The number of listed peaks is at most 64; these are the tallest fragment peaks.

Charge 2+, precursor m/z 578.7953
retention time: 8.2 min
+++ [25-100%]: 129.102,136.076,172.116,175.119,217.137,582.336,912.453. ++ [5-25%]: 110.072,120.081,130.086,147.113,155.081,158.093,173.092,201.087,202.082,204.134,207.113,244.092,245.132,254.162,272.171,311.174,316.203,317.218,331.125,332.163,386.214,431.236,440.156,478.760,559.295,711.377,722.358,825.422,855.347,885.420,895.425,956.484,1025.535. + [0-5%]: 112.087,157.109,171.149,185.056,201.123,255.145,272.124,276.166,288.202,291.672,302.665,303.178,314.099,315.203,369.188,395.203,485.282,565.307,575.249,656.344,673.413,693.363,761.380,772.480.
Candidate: MLSNEPVNPR [confident]
Modifications: none
Molecular formula: C48H81N15O16S
Monoisotopic mass: 1155.5706 Da
Error: +4.7 ppm
Share of listed intensity explained: 58%
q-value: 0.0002
Protein match: Phospholipase D (LOC100826235, I1HCG5)
Position in protein: 69-78
Taxon: Brachypodium distachyon
Precursor neutral mass: 1155.576 Da
Assigned peaks: 112.09 -> imm R-17 | 157.11 -> y1-18 | 158.09 -> y1-17 | 175.12 -> y1 | 201.12 -> internal-LS | 202.08 -> internal-SN | 217.14 -> a2 | 244.09 -> internal-NE | 245.13 -> b2 | 254.16 -> y2-18 | 255.15 -> y2-17 | 272.17 -> y2 | 291.67 -> y5^2 | 331.13 -> internal-SNE | 332.16 -> b3 | 369.19 -> y3-17 | 386.21 -> y3 | 485.28 -> y4 | 565.31 -> y5-17 | 575.25 -> b5 | 582.34 -> y5 | 693.36 -> y6-18 | 711.38 -> y6 | 825.42 -> y7 | 885.42 -> b8 | 895.43 -> y8-17 | 912.45 -> y8 | 1025.54 -> y9
Likely also present: EAAYYQQGAR/2 at m/z 578.77, with 201.09 -> b2 | 272.12 -> b3 | 303.18 -> y3 | 431.24 -> y4 | 559.30 -> y5 | 722.36 -> y6

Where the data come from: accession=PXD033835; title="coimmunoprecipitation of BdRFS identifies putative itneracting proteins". This sample is of Brachypodium distachyon origin. The study looks for proteins that interact with the Brachypodium distachyon Regulator of Stress and Flowering protein (BdRFS) in healthy leaf tissue. An N-terminally His-SUMO-tagged BdRFS, truncated by its first 45 residues to make it soluble, was used as bait for co-immunoprecipitation, and the eluted proteins were identified by LC-MS/MS. Sample details: material: leaf; health: healthy; extract: co-immunoprecipitation eluate, in-gel trypsin digest. Digestion enzyme: trypsin. The instrument in this experiment was Q Exactive HF; ions were fragmented by HCD.